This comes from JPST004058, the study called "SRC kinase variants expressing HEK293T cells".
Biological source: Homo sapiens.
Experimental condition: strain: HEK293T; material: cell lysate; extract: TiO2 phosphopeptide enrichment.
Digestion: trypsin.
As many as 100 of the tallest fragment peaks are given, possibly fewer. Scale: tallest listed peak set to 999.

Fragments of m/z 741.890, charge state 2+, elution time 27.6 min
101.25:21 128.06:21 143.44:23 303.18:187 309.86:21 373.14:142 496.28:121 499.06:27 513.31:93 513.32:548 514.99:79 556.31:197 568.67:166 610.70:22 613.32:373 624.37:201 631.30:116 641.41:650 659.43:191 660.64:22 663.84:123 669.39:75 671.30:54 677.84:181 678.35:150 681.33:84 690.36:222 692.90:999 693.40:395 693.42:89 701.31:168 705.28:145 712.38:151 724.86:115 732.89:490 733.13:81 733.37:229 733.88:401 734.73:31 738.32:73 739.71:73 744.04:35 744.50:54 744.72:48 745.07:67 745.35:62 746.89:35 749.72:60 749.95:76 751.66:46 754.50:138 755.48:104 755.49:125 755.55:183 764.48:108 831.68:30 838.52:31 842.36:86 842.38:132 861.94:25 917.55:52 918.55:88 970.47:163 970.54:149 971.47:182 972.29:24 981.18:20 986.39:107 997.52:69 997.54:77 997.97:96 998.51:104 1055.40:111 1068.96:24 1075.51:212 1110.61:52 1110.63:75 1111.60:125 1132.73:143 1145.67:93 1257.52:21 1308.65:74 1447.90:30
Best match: KEDLY(ph)LKPIQR, almost certain, 99%
PTMs: phosphorylation on Y5 | Cleavages seen: 9 of 10 | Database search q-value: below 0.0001 | Order taken from the database: P8-I9
Marked peaks: 692.90 prec-H3PO4²⁺ | 641.41 y5 | 513.32 y4 | 732.89 prec-H2O²⁺ | 613.32 y9²⁺ | 733.37 prec-NH3²⁺ | 624.37 y5-NH3 | 303.18 y2 | 971.47 b7+i | 677.84 y10²⁺ | 970.47 b7 | 754.50 y6 | 496.28 y4-NH3 | 842.36 b6 | 1308.65 b10 | 997.52 y7 | 1110.61 y8